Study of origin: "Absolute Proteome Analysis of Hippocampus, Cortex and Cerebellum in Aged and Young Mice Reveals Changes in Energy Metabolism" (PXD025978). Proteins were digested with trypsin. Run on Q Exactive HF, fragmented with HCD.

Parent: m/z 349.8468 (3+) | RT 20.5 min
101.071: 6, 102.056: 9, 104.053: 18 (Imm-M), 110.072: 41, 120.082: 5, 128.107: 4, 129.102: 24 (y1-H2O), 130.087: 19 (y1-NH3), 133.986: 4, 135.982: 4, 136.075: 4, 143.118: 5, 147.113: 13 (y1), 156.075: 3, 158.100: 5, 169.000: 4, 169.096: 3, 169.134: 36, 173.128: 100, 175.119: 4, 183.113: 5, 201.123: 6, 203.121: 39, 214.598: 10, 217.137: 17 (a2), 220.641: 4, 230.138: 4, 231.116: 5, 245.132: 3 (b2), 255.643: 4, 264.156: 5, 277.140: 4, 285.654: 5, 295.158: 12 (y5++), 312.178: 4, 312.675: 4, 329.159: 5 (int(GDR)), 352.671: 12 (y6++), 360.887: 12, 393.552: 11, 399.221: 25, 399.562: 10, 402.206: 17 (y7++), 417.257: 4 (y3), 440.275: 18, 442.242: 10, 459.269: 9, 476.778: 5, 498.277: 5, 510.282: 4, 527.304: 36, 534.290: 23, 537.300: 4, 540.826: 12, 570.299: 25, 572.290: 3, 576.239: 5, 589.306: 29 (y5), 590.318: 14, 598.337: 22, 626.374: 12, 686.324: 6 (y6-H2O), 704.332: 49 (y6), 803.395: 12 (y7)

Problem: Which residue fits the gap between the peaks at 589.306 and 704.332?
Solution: Measured gap 115.026 versus residue mass 115.027: a match to aspartate (D).

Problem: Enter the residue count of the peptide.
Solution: Its length is 9 residues.

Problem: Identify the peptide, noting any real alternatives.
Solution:
1. LMVDGDRNK | very high

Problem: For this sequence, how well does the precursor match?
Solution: m/z calculated: 349.8466. Resulting error: +0.7 ppm.